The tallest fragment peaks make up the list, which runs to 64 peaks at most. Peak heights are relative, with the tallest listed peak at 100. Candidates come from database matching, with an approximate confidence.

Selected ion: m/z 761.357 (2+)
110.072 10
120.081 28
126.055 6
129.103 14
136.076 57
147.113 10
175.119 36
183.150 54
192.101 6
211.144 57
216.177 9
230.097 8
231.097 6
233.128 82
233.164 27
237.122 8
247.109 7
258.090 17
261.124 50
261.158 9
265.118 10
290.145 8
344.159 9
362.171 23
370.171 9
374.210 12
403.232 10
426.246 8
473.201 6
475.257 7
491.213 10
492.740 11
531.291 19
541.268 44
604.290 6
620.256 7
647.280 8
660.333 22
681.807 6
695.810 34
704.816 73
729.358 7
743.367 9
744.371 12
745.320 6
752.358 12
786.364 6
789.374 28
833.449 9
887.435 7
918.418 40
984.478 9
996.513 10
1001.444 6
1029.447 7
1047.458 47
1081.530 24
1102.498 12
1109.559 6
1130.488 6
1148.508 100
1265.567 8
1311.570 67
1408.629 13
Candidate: LPYTEEEEQLS[Formyl]R, probable
Mods: formylation on S11
Share of listed intensity explained: 72%
Bonds covered: 11 of 11
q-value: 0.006
From protein: Pyrethroid hydrolase Ces2e (Ces2e, Q8BK48)
Location: 474-485
Species: Mus musculus
Labelled peaks: 1148.508 = y9; 233.128 = int PY-CO; 704.816 = y11(2+); 1311.570 = y10; 211.144 = b2; 136.076 = immonium Y; 183.150 = a2; 261.124 = int PY; 1047.458 = y8; 918.418 = y7; 175.119 = y1; 695.810 = y11-H2O(2+); 789.374 = y6; 362.171 = int PYT; 660.333 = y5; 531.291 = y4; 1408.629 = y11; 374.210 = b3; 752.358 = precursor-H2O(2+); 403.232 = y3; 265.118 = int YT; 491.213 = int PYTE; 344.159 = int PYT-H2O; 290.145 = y2; 237.122 = int YT-CO; 647.280 = y10-H2O(2+); 475.257 = b4; 1029.447 = y8-H2O; 620.256 = int PYTEE; 247.109 = int YT-H2O; 231.097 = int TE; 1130.488 = y9-H2O

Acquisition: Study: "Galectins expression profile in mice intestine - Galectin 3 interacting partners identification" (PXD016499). Source species: Mus musculus. Digestion enzyme: trypsin. Fragmented using HCD.